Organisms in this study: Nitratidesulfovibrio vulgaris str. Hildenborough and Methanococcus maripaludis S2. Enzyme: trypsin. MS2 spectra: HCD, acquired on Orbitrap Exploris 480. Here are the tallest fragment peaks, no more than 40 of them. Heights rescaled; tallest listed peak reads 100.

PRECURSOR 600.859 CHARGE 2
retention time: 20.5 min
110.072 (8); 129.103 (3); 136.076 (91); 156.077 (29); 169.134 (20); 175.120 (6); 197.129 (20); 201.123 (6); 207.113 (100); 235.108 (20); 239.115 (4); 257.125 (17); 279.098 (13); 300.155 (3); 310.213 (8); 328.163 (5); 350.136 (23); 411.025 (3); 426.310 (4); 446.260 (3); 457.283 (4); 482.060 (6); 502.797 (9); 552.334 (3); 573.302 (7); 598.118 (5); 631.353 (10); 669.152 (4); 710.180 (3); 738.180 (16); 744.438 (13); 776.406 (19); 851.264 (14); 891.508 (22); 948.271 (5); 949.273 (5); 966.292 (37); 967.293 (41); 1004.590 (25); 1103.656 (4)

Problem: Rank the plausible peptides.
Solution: PVLFINKVDR
Estimated confidence: 0.99
Runners-up: none

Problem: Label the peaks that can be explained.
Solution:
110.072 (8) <unknown>; 129.103 (3) <unknown>; 136.076 (91) <unknown>; 156.077 (29) <unknown>; 169.134 (20) <a2>; 175.120 (6) <y1>; 197.129 (20) <b2>; 201.123 (6) <unknown>; 207.113 (100) <unknown>; 235.108 (20) <unknown>; 239.115 (4) <unknown>; 257.125 (17) <unknown>; 279.098 (13) <unknown>; 300.155 (3) <unknown>; 310.213 (8) <b3>; 328.163 (5) <unknown>; 350.136 (23) <unknown>; 411.025 (3) <unknown>; 426.310 (4) <unknown>; 446.260 (3) <y7^2+>; 457.283 (4) <b4>; 482.060 (6) <unknown>; 502.797 (9) <y8^2+>; 552.334 (3) <y9^2+>; 573.302 (7) <unknown>; 598.118 (5) <unknown>; 631.353 (10) <y5>; 669.152 (4) <unknown>; 710.180 (3) <unknown>; 738.180 (16) <unknown>; 744.438 (13) <y6>; 776.406 (19) <unknown>; 851.264 (14) <unknown>; 891.508 (22) <y7>; 948.271 (5) <unknown>; 949.273 (5) <unknown>; 966.292 (37) <unknown>; 967.293 (41) <unknown>; 1004.590 (25) <y8>; 1103.656 (4) <y9>